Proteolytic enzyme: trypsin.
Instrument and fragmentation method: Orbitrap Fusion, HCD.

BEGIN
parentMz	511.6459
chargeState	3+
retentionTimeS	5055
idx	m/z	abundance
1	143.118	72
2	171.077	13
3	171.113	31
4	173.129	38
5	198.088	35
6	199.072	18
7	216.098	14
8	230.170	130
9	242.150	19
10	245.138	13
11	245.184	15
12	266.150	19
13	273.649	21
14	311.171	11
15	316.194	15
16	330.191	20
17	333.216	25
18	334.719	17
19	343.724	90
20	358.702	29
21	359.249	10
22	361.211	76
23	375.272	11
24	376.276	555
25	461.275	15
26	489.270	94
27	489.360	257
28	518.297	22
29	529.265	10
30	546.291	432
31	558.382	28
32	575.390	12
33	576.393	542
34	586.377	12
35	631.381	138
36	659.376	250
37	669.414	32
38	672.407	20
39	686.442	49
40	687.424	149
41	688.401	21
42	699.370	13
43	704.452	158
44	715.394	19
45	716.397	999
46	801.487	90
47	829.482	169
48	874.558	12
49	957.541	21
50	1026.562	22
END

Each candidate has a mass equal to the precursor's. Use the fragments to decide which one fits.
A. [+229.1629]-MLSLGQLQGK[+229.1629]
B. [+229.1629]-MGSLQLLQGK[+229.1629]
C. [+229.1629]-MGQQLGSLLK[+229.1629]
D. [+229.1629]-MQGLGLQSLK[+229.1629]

Candidate D. Matched b and y ions: 2 for A, 2 for B, 5 for C and 13 for D.

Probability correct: 0.99
Labelled peaks:
mz,ion
143.12,int GL-CO
171.11,int GL
198.09,int QS-H2O
216.10,int QS
230.17,whole tag
242.15,int LQ
245.18,y2++
333.22,a1
343.72,y4-H2O++
359.25,y1-NH3
361.21,b1
376.28,y1
461.28,a2
489.27,b2
489.36,y2
518.30,a3
529.27,b3-NH3
546.29,b3
558.38,y3-H2O
576.39,y3
631.38,a4
659.38,b4
686.44,y4-H2O
687.42,y4-NH3
688.40,a5
699.37,b5-NH3
704.45,y4
716.40,b5
801.49,a6
829.48,b6
874.56,y6
957.54,b7
1026.56,b8-H2O